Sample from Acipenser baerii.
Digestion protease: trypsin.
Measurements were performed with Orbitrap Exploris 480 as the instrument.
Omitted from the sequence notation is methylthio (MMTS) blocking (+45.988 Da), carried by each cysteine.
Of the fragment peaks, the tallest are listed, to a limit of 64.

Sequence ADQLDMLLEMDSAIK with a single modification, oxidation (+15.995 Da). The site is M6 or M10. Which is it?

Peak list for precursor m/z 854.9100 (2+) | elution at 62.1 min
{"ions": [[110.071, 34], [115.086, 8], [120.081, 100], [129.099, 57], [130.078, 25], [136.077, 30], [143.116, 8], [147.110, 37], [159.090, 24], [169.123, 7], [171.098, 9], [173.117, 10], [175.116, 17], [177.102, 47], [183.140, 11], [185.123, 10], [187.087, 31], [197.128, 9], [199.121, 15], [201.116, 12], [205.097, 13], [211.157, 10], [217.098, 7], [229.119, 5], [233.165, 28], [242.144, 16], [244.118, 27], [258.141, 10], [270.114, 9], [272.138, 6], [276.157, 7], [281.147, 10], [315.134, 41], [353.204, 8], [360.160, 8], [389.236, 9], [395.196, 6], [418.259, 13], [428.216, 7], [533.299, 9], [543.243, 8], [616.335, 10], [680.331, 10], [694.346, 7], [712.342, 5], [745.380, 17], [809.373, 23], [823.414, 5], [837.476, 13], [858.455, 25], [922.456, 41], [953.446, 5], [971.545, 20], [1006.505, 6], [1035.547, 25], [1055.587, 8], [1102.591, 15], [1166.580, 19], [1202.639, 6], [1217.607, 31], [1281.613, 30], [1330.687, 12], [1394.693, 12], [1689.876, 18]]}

Position of the modification: M10. Written out: ADQLDMLLEM[+15.9949]DSAIK. M10 fits y7 at 809.373, y8 at 922.456 and y9 at 1035.547; the alternative, M6, fails to.

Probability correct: 99%
Identified fragments: 533.299: y5, 680.331: y6, 809.373: y7, 922.456: y8, 1035.547: y9, 1166.580: y10, 1281.613: y11, 1394.693: y12, 315.134: b3, 428.216: b4, 543.243: b5, 616.335: y6-64, 745.380: y7-64, 858.455: y8-64, 971.545: y9-64, 1102.591: y10-64, 1217.607: y11-64, 360.160: internal LDM